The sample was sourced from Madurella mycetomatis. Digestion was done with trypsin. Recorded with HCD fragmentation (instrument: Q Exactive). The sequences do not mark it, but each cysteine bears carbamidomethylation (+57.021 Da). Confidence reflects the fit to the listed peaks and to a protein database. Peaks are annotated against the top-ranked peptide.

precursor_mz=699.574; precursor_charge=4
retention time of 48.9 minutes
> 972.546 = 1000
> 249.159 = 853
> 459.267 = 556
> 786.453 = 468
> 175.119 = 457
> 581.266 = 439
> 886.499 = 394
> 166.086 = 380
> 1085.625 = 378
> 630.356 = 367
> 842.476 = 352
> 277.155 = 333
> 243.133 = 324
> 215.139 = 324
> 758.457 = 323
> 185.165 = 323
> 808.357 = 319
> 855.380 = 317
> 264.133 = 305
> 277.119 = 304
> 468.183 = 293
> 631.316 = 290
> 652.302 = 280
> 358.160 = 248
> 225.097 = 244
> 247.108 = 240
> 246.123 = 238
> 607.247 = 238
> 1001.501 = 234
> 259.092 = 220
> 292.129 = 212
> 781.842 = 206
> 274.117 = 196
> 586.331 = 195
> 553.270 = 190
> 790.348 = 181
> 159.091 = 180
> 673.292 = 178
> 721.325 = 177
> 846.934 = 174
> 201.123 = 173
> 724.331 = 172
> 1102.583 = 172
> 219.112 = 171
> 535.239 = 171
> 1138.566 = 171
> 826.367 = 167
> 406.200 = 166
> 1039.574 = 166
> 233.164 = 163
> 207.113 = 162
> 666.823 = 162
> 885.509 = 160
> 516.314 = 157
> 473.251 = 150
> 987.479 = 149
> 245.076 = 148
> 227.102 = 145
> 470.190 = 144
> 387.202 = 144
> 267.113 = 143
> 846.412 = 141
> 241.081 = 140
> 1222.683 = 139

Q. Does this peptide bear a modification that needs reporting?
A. No, there is none to report.

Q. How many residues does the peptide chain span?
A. Its length is 24 residues.

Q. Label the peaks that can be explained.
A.
- 175.119: y1 +R
- 516.314: y4 +EVI
- 630.356: y5 +N
- 758.457: y6 +K
- 886.499: y7 +Q
- 1102.583: y9 +ES
- 666.823: y11^2+ +DD
- 724.331: y12^2+ +D
- 781.842: y13^2+ +D
- 855.380: y14^2+ +F
- 225.097: b2 +SH
- 468.183: b4 +EN
- 581.266: b5 +L
- 652.302: b6 +A
- 826.367: b8 +SS
- 721.325: b7-18
- 808.357: b8-18
- 553.270: a5

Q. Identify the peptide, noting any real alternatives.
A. SHENLASSFIFDDDDESQKNEVIR (confidence 99%)

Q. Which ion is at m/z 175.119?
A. m/z 175.119 is labelled y1, which refers to the last residue (R), charge 1+.

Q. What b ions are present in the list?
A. b2, b4, b5, b6 and b8.

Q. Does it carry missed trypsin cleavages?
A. The enzyme failed to cut after K19, giving a count of 1.